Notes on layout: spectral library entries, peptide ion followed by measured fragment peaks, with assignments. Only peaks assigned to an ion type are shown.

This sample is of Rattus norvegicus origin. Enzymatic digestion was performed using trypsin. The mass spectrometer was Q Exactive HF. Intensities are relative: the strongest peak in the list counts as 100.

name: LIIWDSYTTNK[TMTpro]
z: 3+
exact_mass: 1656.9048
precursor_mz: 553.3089
msms:
- [136.08, 65, "imm(Y)"]
- [159.09, 25, "imm(W)"]
- [199.18, 100, "a2"]
- [216.10, 5, "int. TN"]
- [223.11, 6, "int. SY-CO"]
- [227.18, 54, "b2"]
- [251.10, 5, "int. SY"]
- [272.18, 11, "int. IW-CO"]
- [300.17, 16, "int. IW"]
- [302.11, 13, "int. WD"]
- [305.21, 29, "tag ion"]
- [340.26, 9, "b3"]
- [371.13, 15, "int. WDS-H2O"]
- [389.15, 15, "int. WDS"]
- [415.20, 10, "int. IWD"]
- [451.32, 76, "y1"]
- [502.23, 8, "int. IWDS"]
- [526.34, 4, "b4"]
- [548.34, 18, "y2-NH3"]
- [565.36, 65, "y2"]
- [648.40, 4, "y3-H2O"]
- [649.38, 4, "y3-NH3"]
- [666.41, 36, "y3"]
- [728.40, 4, "b6"]
- [767.46, 12, "y4"]
- [1114.56, 4, "y7-H2O"]
Posterior probability: 0.99